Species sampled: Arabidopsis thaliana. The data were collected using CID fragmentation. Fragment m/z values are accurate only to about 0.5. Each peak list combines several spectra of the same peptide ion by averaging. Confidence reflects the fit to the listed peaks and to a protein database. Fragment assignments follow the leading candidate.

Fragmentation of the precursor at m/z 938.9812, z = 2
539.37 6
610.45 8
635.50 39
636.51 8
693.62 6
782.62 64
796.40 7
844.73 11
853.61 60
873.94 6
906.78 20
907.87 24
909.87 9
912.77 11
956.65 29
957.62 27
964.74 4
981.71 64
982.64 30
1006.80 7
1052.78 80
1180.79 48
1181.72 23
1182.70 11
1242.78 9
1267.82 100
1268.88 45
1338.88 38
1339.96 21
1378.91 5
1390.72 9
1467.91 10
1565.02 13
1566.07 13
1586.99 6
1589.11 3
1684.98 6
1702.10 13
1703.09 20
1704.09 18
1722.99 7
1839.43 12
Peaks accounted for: b6 at 539.37, b7 at 610.45, y5 at 635.50, y5 M+1 at 636.51, y6 at 782.62, y7 at 853.61, y8-NH3 at 964.74, y8 at 981.71, y8 M+1 at 982.64, b11-H2O at 1006.80, y9 at 1052.78, y10 at 1180.79, y10 M+1 at 1181.72, b13 at 1242.78, y11 at 1267.82, y11 M+1 at 1268.88, y12 at 1338.88, y12 M+1 at 1339.96, y13 at 1467.91, y14 at 1565.02, y14 M+1 at 1566.07, b16-NH3 at 1586.99, b17-H2O at 1684.98, b17 at 1703.09, b17 M+1 at 1704.09, y16 at 1722.99
Leading candidate: GPTGPEASQAQAFTFLVR
Probability correct: 99%
PTMs: none
Elemental formula: C84H129N23O26
Intensity explained: 79%
From protein: Photosystem II CP43 reaction center protein (psbC, P56778)
Order not shown by the fragments: G1-P2, T3-G4, T14-V17